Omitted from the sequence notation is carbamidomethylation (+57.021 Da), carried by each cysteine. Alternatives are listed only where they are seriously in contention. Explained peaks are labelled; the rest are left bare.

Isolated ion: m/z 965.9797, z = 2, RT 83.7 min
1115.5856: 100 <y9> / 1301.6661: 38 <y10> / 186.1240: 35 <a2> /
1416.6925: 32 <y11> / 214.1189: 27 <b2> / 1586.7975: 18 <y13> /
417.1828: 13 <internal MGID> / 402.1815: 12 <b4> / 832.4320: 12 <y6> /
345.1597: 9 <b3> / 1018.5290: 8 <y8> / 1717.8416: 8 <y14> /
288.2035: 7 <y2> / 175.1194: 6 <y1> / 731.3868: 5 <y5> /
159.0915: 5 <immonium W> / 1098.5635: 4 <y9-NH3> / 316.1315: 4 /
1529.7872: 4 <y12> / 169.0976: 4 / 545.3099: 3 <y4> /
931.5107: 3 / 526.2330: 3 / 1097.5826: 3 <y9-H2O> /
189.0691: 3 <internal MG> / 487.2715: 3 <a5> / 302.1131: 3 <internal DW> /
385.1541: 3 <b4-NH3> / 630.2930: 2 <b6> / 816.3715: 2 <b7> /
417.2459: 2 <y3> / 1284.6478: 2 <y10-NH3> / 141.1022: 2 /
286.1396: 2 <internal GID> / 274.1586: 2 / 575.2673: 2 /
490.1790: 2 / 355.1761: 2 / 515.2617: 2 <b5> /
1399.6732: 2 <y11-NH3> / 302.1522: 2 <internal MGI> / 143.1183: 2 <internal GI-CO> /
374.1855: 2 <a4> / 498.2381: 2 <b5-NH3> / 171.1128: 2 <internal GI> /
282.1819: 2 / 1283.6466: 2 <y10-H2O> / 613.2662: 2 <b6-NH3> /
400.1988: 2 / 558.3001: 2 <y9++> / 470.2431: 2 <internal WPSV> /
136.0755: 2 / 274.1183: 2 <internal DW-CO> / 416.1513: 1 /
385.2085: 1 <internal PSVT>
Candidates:
1. NVMGIDWPSVTWQELR, 0.99
PTMs: none
Molecular formula: C87H131N23O25S
Calculated monoisotopic mass: 1929.9407 Da
Intensity explained: 93%
Bonds covered: 13 of 15
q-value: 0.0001
Protein match: Uncharacterized protein (DPMN_163179, A0A9D4ERL0)
Organism: Dreissena polymorpha
Stretches of unproven order: N1-V2, S9-V10

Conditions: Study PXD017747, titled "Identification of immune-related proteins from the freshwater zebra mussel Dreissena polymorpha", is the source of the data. The sample was taken from Dreissena polymorpha. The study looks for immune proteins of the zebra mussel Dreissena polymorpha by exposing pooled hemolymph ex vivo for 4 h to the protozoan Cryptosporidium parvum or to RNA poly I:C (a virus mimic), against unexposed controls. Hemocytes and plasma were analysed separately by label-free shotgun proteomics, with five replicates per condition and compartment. Enzyme: trypsin. Instrument for these spectra: Q Exactive HF.